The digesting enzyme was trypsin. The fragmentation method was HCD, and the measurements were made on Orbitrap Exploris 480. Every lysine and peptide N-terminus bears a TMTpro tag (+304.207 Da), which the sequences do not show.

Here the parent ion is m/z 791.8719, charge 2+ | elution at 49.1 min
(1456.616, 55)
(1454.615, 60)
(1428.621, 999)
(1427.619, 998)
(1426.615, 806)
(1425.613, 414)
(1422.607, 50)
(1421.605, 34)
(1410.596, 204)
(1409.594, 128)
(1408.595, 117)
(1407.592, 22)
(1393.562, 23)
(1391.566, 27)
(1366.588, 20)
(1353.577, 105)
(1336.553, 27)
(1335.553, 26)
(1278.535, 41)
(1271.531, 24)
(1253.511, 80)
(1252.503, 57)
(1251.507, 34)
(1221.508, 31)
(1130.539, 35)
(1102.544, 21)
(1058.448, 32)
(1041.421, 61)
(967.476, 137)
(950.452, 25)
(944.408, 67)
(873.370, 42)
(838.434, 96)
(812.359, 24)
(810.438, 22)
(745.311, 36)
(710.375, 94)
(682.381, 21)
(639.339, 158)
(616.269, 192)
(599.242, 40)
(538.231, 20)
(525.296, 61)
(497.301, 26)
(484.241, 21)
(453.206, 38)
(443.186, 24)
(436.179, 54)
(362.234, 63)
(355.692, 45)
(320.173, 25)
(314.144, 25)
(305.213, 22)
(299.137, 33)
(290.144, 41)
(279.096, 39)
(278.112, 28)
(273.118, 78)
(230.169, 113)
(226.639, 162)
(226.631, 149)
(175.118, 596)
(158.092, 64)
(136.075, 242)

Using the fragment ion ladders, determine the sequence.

The uncharged mass of the precursor at m/z 791.8719 (2+) is 1581.729 Da.

The y ions, taken from the C-terminus, build up from water plus a proton (19.018):
y1 175.118: +156.100 = R
y2 290.144: +115.026 = D
y3 453.206: +163.062 = Y
y4 616.269: +163.063 = Y
y5 745.311: +129.042 = E
y6 873.370: +128.059 = Q
y7 944.408: +71.038 = A
y8 1058.448: +114.040 = N
y9 1221.508: +163.060 = Y
Remaining mass between the last y ion and MH+: 361.23 = G with the terminal +304.21

In the b series, reading runs from the N-terminus and begins at a proton (1.007):
b1 362.234: +361.227 = G with the terminal +304.21
b2 525.296: +163.062 = Y
b3 639.339: +114.043 = N
b4 710.375: +71.036 = A
b5 838.434: +128.059 = Q
b6 967.476: +129.042 = E
b7 1130.539: +163.063 = Y
How far from the last b ion to MH+ minus water? 434.19 = residues left unassigned

Spectrum assigned to GYNAQEYYDR (calc. 1581.738 Da).

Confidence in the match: high
Ion assignments: 175.118 y1, 290.144 y2, 453.206 y3, 616.269 y4, 745.311 y5, 873.370 y6, 944.408 y7, 1058.448 y8, 1221.508 y9, 362.234 b1, 525.296 b2, 639.339 b3, 710.375 b4, 838.434 b5, 967.476 b6, 1130.539 b7, 158.092 y1-NH3, 273.118 y2-NH3, 436.179 y3-NH3, 599.242 y4-NH3, 1041.421 y8-NH3, 950.452 b6-NH3, 497.301 a2, 682.381 a4, 810.438 a5, 1102.544 a7, 314.144 internal NAQ, 443.186 internal NAQE, 136.075 imm. Y, 305.213 tag ion